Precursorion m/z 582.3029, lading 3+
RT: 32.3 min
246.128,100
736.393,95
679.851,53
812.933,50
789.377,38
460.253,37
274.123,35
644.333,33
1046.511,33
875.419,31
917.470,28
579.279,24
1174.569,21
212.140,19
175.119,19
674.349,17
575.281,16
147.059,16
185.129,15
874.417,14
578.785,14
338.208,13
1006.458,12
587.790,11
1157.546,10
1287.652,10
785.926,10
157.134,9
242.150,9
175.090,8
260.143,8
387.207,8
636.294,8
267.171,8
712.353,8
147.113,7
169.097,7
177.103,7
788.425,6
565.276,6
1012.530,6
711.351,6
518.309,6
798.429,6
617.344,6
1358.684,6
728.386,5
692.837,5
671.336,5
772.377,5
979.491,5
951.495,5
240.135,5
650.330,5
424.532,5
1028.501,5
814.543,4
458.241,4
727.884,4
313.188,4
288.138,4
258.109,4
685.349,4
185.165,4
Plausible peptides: {"C(+71.04)VIALQEKDVDGLDR": 0.90}
Calculated mass: 1743.8825 Da; Neutral mass: 1743.887 Da; Residues the ladder does not order: G12-L13
Assigned peaks: 175.12: y1, 460.25: y4, 575.28: y5, 674.35: y6, 789.38: y7, 917.47: y8, 1046.51: y9, 1174.57: y10, 587.79: y10++, 1287.65: y11, 644.33: y11++, 1358.68: y12, 679.85: y12++, 736.39: y13++, 785.93: y14++, 274.12: b2, 387.21: b3, 458.24: b4, 728.39: b13++, 1028.50: y9-H2O, 1157.55: y10-NH3, 578.79: y10-H2O++, 579.28: y10-NH3++, 671.34: y12-NH3++, 727.88: y13-NH3++, 147.06: a1, 246.13: a2, 157.13: int. IA-CO, 185.13: int. IA, 242.15: int. LQ, 258.11: int. QE, 313.19: int. ALQ

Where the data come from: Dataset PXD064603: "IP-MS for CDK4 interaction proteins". Sample origin: Homo sapiens. Sample details: strain: HEK-293T; material: cells; genotype: Flag empty vector; treatment: anti-Flag immunoprecipitation; time: 48 h after transfection; extract: Flag M2-agarose pull-down, SDS-PAGE. Protein digestion was performed with trypsin. Instrument: Orbitrap Fusion Lumos; fragmentation: HCD.